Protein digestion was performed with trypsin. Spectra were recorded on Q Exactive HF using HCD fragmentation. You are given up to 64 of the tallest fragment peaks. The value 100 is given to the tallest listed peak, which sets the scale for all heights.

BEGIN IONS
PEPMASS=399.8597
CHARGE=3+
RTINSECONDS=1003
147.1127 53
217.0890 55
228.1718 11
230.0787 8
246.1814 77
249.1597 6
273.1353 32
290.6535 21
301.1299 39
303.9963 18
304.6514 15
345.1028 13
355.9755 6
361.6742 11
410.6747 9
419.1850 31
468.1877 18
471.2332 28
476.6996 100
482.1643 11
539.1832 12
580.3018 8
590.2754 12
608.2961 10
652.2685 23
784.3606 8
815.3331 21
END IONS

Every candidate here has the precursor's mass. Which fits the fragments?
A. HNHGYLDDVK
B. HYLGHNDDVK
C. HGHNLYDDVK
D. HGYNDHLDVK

Best fit: B
The number of matched b and y ions is 5 for A, 11 for B, 5 for C and 4 for D.

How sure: 99%
Peak annotations:
y1: 147.1127
y2-H2O: 228.1718
int ND: 230.0787
y2: 246.1814
a2: 273.1353
b2: 301.1299
b5^2+: 304.6514
int NDD: 345.1028
b6^2+: 361.6742
b7-NH3^2+: 410.6747
b7^2+: 419.1850
b8-NH3^2+: 468.1877
b4: 471.2332
b8^2+: 476.6996
int HNDD: 482.1643
a5: 580.3018
y5: 590.2754
b5: 608.2961
y7: 784.3606